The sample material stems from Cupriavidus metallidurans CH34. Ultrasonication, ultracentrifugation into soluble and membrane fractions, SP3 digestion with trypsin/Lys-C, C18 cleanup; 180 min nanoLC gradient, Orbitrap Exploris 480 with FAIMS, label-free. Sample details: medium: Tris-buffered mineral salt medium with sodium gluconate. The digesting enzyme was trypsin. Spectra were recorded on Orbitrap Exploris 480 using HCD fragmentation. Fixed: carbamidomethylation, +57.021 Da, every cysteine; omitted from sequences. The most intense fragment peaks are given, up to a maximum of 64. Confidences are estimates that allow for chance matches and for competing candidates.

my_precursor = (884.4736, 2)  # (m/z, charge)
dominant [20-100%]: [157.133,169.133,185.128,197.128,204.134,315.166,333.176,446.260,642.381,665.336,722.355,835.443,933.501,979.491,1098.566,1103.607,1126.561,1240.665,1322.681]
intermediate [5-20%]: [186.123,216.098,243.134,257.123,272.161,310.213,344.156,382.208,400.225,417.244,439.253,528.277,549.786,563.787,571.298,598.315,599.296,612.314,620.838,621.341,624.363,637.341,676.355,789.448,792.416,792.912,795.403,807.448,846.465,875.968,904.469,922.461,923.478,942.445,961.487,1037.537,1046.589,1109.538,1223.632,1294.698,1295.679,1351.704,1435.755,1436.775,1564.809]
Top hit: ALSQQHGISGFPVLEGK
Match probability: 99%
Calculated mass: 1766.9315 Da | Mass error: +0.6 ppm | Intensity explained: 88% | Bonds covered: 13 of 16 | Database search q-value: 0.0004 | From protein: Inosine-5'-monophosphate dehydrogenase (guaB, Q1LND2) | Protein positions: 110-126 | Observed mass: 1766.933 Da | Specificity: one end was not made by the enzyme | Order not fixed by the main ion series: A1-L2, G16-K17
Assignments: 204.134 (y2), 333.176 (y3), 446.260 (y4), 642.381 (y6), 789.448 (y7), 846.465 (y8), 933.501 (y9), 1046.589 (y10), 1103.607 (y11), 1240.665 (y12), 620.838 (y12++), 792.416 (y15++), 185.128 (b2), 272.161 (b3), 528.277 (b5), 665.336 (b6), 722.355 (b7), 835.443 (b8), 979.491 (b10), 1126.561 (b11), 563.787 (b11++), 612.314 (b12++), 1322.681 (b13), 1435.755 (b14), 1564.809 (b15), 186.123 (y2-H2O), 315.166 (y3-H2O), 1351.704 (y13-NH3), 676.355 (y13-NH3++), 382.208 (b4-H2O), 904.469 (b9-H2O), 961.487 (b10-H2O), 1109.538 (b11-NH3), 157.133 (a2), 637.341 (a6), 807.448 (a8), 1098.566 (a11), 169.133 (PV-CO internal), 197.128 (PV internal), 216.098 (SQ internal), 243.134 (LE internal), 257.123 (QQ internal), 310.213 (PVL internal), 344.156 (SQQ internal), 439.253 (PVLE internal), 621.341 (y12++ M+1), 792.912 (y15++ M+1)